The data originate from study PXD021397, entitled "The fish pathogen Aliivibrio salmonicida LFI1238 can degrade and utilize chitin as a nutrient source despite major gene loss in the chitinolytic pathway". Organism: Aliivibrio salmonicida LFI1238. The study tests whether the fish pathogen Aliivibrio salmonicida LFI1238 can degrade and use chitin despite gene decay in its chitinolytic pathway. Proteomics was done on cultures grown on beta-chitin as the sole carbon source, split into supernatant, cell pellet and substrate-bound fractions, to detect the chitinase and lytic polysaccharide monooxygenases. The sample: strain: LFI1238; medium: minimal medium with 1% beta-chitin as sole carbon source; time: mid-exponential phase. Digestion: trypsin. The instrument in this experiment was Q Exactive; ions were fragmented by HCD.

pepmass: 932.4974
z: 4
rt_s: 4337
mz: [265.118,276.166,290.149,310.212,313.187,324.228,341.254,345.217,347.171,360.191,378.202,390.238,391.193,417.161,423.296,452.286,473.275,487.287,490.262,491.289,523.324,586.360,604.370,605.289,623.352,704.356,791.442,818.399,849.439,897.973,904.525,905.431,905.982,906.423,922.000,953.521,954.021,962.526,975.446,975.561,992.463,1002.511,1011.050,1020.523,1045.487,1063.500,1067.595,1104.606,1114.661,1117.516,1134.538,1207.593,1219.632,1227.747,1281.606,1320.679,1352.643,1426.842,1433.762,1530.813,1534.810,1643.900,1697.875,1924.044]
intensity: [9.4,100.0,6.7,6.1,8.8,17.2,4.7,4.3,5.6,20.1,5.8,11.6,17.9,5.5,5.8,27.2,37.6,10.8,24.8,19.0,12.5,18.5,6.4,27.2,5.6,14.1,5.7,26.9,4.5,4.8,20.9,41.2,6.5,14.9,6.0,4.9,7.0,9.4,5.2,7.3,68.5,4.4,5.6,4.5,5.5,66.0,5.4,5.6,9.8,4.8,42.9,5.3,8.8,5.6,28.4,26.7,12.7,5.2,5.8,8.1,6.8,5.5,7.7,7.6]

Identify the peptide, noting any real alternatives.
IIYTITDEAPALATHSLLPIIQAFAASSNVDVDTR
Est. probability: 99%

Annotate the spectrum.
265.118: internal YT
276.166: y2
290.149: internal AFA
313.187: internal IQA
324.228: internal LLP
347.171: internal QAF
360.191: internal IYT-H2O
378.202: internal IYT
390.238: b3
391.193: y3
417.161: internal TDEA
452.286: internal PIIQ
473.275: b4-H2O
490.262: y4
491.289: b4
523.324: internal PIIQA
586.360: b5-H2O
604.370: b5
605.289: y5
704.356: y6
818.399: y7
849.439: b16^2+
905.431: y8
905.982: b17^2+
953.521: b18-H2O^2+
954.021: b18-H2O^2+ isotope
962.526: b18^2+
975.446: y9-NH3
992.463: y9
1002.511: b9-H2O
1011.050: b19^2+
1020.523: b9
1045.487: y10-H2O
1063.500: y10
1067.595: b20^2+
1117.516: y11-NH3
1134.538: y11
1281.606: y12
1352.643: y13
1697.875: b16
1924.044: b18

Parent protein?
Isocitrate dehydrogenase [NADP] (icd, B6EIM0), residues 8 to 42.